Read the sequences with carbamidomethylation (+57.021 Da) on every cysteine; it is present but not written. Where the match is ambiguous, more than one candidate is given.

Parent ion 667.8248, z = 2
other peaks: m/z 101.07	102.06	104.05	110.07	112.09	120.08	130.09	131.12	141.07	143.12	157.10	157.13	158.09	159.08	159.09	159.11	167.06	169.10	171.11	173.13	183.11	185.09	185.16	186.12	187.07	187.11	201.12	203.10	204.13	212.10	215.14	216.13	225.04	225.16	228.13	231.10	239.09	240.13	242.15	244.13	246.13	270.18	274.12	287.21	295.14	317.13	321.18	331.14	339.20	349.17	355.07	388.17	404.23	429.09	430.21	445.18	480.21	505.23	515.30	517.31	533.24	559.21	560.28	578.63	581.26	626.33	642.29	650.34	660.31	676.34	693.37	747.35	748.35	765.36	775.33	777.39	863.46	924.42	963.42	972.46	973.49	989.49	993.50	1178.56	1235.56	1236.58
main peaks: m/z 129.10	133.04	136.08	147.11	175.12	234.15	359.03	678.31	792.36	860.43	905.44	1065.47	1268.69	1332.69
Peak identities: 104.05 -> M immonium, 129.10 -> a2, 130.09 -> y1-NH3, 133.04 -> C(cam) immonium, 147.11 -> y1, 157.10 -> b2, 216.13 -> y2-H2O, 234.15 -> y2, 270.18 -> b3, 331.14 -> int. GLC, 349.17 -> y3, 388.17 -> y7-NH3 2+, 430.21 -> b4, 445.18 -> int. PTMD, 480.21 -> y4, 533.24 -> y9 2+, 581.26 -> y5, 660.31 -> y6-H2O, 678.31 -> y6, 775.33 -> y7-NH3, 792.36 -> y7, 905.44 -> y8, 1065.47 -> y9, 1178.56 -> y10
Suggested sequence: VGLCINPTMDSK [firm]
Intensity explained: 41%; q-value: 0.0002; Organism: Trypanosoma brucei; Measured neutral mass: 1333.635 Da; Stretches of unproven order: V1-G2

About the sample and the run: Source species: Trypanosoma brucei. Experimental condition: material: cells; time: bloodstream form. Protease for the digest: trypsin. Measured on Q Exactive. Processing: isotope clusters collapsed and converted to charge 1; other peaks left as measured.